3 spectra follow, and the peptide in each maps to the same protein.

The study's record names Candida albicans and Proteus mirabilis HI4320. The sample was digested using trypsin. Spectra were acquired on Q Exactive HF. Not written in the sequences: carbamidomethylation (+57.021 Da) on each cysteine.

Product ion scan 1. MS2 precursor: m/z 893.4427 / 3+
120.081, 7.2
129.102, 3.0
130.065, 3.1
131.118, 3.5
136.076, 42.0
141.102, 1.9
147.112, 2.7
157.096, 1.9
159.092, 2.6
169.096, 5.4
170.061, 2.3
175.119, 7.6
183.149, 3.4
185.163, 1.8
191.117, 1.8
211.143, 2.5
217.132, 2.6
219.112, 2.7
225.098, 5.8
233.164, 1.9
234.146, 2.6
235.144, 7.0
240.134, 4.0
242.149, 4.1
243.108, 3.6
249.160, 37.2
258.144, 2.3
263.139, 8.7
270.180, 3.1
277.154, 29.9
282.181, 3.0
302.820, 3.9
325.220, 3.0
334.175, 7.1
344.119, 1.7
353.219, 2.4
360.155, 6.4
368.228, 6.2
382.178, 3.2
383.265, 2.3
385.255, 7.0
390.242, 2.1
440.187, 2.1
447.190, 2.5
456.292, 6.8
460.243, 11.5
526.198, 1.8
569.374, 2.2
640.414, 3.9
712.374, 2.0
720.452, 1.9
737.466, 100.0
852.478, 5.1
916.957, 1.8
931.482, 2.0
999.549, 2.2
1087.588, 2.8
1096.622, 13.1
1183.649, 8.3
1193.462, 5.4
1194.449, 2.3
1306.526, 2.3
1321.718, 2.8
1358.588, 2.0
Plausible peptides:
- IYIQNVDHCNTHSPFDPAIAPIR | 99%
What each peak is: 120.081 Imm-F; 136.076 Imm-Y; 141.102 int PA-28; 169.096 int PA; 175.119 y1; 183.149 int PI-28; 211.143 int PI; 225.098 int HS; 242.149 int IQ; 243.108 int QN; 249.160 a2; 277.154 b2; 282.181 int PAI; 353.219 int PAIA; 360.155 int PFD; 368.228 y3-17; 385.255 y3; 390.242 b3; 440.187 int NTHS; 447.190 int SPFD; 456.292 y4; 569.374 y5; 640.414 y6; 720.452 y7-17; 737.466 y7; 852.478 y8; 916.957 y16(2+); 999.549 y9; 1096.622 y10; 1183.649 y11

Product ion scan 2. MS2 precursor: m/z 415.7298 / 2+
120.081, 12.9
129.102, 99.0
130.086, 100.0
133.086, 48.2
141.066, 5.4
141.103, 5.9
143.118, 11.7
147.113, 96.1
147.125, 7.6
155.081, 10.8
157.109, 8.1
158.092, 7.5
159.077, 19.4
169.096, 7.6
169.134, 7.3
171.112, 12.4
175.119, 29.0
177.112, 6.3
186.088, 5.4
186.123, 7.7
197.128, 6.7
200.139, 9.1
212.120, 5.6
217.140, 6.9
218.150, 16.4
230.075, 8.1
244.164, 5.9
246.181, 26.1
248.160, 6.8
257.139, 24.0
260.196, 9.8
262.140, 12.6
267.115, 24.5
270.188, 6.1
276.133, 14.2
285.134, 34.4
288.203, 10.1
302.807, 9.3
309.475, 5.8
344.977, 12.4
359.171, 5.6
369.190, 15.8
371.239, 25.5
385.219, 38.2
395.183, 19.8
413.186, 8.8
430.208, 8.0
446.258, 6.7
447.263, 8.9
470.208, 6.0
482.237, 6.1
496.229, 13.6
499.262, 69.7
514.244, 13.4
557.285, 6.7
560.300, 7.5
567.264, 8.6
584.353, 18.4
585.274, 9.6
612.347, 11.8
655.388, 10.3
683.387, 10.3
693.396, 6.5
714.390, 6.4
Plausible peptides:
- HFQTAVK | 99%
What each peak is: 120.081 Imm-F; 129.102 y1-18; 130.086 y1-17; 147.113 y1; 246.181 y2; 257.139 a2; 285.134 b2; 395.183 b3-18; 413.186 b3; 496.229 b4-18; 514.244 b4; 557.285 a5; 567.264 b5-18; 585.274 b5; 693.396 y6

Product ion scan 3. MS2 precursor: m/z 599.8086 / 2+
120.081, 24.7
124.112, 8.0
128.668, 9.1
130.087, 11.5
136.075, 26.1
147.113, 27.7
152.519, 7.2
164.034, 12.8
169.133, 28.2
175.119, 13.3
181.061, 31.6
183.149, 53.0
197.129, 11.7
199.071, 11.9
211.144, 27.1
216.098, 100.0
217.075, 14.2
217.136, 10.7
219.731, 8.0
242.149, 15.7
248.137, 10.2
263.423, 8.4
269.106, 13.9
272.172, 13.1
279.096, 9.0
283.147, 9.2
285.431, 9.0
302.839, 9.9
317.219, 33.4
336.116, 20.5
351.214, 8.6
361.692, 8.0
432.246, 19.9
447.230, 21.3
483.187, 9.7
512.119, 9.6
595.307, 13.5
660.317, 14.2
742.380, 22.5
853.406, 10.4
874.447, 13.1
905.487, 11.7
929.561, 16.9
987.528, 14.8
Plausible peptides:
- SQIQFYDGIK | 99%
What each peak is: 120.081 Imm-F; 130.087 y1-17; 136.075 Imm-Y; 147.113 y1; 199.071 b2-17; 216.098 b2; 317.219 y3; 432.246 y4; 483.187 int FYDG; 595.307 y5; 742.380 y6; 853.406 y7-17

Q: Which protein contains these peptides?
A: Ribonucleoside-diphosphate reductase (nrdA, B4EZ31, Proteus mirabilis).

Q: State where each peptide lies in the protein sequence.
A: SQIQFYDGIK (45-54), HFQTAVK (284-290), IYIQNVDHCNTHSPFDPAIAPIR (412-434).

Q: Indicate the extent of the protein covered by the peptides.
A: Of 763 residues, they cover 40 (5%).